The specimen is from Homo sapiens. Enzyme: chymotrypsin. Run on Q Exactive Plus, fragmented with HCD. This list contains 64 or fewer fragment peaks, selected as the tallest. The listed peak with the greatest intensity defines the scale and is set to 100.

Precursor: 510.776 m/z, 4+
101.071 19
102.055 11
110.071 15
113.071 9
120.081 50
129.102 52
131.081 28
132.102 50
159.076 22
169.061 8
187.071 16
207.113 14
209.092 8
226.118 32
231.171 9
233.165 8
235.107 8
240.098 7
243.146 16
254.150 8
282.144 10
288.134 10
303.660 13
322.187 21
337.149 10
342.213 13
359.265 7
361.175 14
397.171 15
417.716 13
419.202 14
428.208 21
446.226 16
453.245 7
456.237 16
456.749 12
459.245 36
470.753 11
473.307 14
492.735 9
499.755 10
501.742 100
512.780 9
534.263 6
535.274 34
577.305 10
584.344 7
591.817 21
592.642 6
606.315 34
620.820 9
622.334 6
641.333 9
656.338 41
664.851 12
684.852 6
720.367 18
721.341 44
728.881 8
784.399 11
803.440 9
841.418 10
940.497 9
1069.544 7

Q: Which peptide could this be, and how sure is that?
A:
* ASFIERVHELEQQNKVL | 99%

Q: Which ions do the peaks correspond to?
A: y1+ at 132.102 | imm(F) at 120.081 | b11++ at 656.338 | b9++ at 535.274 | a2+ at 131.081 | b2+ at 159.076 | b10++ at 591.817 | imm(Q) at 101.071 | b12++ at 720.367 | imm(H) at 110.071 | y4+ at 473.307 | internal NKV at 342.213 | b8++ at 470.753 | b13++ at 784.399 | imm(E) at 102.055 | b3-H2O+ at 288.134 | b14++ at 841.418 | b8+ at 940.497 | b7+ at 803.440 | y2+ at 231.171 | y5-NH3+ at 584.344 | b9+ at 1069.544 | y3+ at 359.265

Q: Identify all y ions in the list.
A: y1, y2, y3 and y4.

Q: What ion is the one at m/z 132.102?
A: Peak at m/z 132.102, assigned y1+: the last residue (L), charge 1+.